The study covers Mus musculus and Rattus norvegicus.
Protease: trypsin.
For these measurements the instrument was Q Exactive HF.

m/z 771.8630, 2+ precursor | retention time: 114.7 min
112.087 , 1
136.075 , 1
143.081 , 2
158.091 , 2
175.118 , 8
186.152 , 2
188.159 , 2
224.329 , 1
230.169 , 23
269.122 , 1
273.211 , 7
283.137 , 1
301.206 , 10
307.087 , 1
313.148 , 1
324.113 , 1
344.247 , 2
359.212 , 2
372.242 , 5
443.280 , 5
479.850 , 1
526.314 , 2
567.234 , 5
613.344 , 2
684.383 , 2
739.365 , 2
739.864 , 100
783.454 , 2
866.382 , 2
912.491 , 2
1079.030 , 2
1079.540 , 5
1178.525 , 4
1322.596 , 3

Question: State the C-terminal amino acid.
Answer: Arginine, R.

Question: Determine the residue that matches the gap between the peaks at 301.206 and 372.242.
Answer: Observed 71.036, residue mass 71.037, matched to alanine (A).

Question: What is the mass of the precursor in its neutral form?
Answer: First m/z − 1.00728, then × 2: 1541.711 Da.

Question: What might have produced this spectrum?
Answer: [+229.1629]-AAAM[+15.9949]SAVEAATC[+45.9877]R
Probability correct: 99%

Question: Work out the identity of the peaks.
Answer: parent-CH4SO²⁺ = 739.86; whole tag = 230.17; b1 = 301.21; y1 = 175.12; a1 = 273.21; b2 = 372.24; y5 = 567.23; b3 = 443.28; y12-CH4SO = 1178.53; a2 = 344.25; y8 = 866.38; y1-NH3 = 158.09; b7-CH4SO = 783.45; b4-CH4SO = 526.31; b8-CH4SO = 912.49; b5-CH4SO = 613.34; b6-CH4SO = 684.38; y2 = 324.11; y2-NH3 = 307.09; imm. R-NH3 = 112.09

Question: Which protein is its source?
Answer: Pyrroline-5-carboxylate reductase 3 (Pycr3, Q5PQJ6, Rattus norvegicus), residues 255 to 267.

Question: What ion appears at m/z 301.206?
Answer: The peak at m/z 301.206 is assigned to b1, which represents the first residue (A), charge 1+.